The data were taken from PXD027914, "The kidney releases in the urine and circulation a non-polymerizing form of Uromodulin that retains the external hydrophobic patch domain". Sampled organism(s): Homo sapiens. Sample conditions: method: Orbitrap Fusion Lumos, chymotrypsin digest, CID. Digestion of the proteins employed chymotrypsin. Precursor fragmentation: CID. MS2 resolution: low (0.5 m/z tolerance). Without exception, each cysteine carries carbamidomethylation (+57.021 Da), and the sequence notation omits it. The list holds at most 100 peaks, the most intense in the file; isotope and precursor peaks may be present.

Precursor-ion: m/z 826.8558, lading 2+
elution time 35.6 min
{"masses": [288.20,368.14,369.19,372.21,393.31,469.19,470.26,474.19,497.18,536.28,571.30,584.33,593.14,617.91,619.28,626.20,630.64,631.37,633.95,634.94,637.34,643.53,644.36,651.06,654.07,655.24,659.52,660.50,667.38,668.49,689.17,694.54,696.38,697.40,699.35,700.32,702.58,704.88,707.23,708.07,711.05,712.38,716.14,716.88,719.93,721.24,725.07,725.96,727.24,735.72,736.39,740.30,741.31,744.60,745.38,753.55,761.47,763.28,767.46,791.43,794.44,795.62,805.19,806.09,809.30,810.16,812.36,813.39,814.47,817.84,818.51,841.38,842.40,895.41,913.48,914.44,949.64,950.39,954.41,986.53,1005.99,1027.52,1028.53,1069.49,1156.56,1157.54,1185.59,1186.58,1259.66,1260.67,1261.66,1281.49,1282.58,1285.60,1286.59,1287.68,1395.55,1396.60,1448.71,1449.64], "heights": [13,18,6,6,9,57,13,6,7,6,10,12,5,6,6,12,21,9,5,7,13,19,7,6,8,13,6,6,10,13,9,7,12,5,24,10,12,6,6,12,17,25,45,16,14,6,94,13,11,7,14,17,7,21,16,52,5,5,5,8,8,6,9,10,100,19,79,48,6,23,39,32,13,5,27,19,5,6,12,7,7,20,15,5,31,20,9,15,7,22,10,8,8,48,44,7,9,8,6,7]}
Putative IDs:
1. TRNPDDITNEEYGE (0.99)
PTMs: none
Theoretical neutral mass: 1651.6962 Da
Precursor mass error: +0.5 ppm
Share of listed intensity explained: 52%
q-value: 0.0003
Identified fragments: 368.14: y3, 369.19: y3 isotope, 372.21: b3, 469.19: b4, 470.26: b4 isotope, 497.18: y4, 584.33: b5, 626.20: y5, 699.35: b6, 700.32: b6 isotope, 725.07: b12++, 740.30: y6, 741.31: y6 isotope, 753.55: b13++, 794.44: b7-H2O, 812.36: b7, 813.39: b7 isotope, 817.84: precursor-H2O++, 841.38: y7, 842.40: y7 isotope, 895.41: b8-H2O, 913.48: b8, 914.44: b8 isotope, 954.41: y8, 1027.52: b9, 1028.53: b9 isotope, 1069.49: y9, 1156.56: b10, 1157.54: b10 isotope, 1281.49: y11, 1282.58: y11 isotope, 1285.60: b11, 1286.59: b11 isotope, 1395.55: y12, 1396.60: y12 isotope, 1448.71: b12, 1449.64: b12 isotope